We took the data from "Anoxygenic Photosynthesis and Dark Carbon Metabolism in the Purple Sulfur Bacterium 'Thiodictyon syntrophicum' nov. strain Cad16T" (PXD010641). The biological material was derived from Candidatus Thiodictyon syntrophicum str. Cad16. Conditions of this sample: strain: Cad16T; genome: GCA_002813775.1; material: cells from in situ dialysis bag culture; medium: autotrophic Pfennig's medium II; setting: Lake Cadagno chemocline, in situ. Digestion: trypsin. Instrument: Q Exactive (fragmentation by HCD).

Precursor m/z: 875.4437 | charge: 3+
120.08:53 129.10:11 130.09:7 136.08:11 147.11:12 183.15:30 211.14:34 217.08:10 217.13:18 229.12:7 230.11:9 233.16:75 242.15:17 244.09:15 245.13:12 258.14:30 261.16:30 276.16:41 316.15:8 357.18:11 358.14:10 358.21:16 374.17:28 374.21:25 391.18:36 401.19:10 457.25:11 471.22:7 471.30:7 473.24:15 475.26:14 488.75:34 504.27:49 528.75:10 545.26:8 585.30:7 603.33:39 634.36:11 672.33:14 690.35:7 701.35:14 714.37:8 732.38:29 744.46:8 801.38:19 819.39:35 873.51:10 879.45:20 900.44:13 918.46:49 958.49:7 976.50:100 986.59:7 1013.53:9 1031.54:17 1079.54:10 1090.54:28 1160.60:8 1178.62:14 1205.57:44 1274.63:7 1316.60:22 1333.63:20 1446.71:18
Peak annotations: y_1 147.11, y_2 276.16, y_3 391.18, y_4 504.27, y_5 603.33, y_6 732.38, y_7 879.45, y_8 976.50, y_8²⁺ 488.75, y_9 1090.54, y_10 1205.57, y_11 1333.63, y_12 1446.71, b_2 261.16, b_3 358.21, b_4 471.30, b_5 634.36, b_9 1079.54, b_10 1178.62, y_1-H2O 129.10, y_1-NH3 130.09, y_2-H2O 258.14, y_6-H2O 714.37, y_8-H2O 958.49, y_11-NH3 1316.60, b_10-H2O 1160.60, a_2 233.16, int. LP-CO 183.15, int. LP 211.14, int. SE 217.08, int. PF-CO 217.13, int. EV 229.12, int. TQ 230.11, int. LQ 242.15, int. QD 244.09, int. PF 245.13, int. SEV 316.15, int. LQD 357.18, int. QDN 358.14, int. PFE 374.17, int. PLY 374.21, int. LQDN 471.22, int. PFEV 473.24, int. PLYT 475.26, int. PLYTQS 690.35, int. PFEVLD 701.35, imm. F 120.08, imm. Y 136.08
Suggested sequence: FLPLYTQSEVLQDNPFEVLDEK
Assignment confidence: confident, 99%
PTMs: none
Monoisotopic mass: 2623.3058 Da
Precursor error: +1.3 ppm
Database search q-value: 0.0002
From protein: Pyruvate, phosphate dikinase (THSYN_04510, A0A2K8U4G1)
Residues: 834-855
Species: Candidatus Thiodictyon
Observed mass: 2623.309 Da
Order not shown by the fragments: F1-L2, T6-E9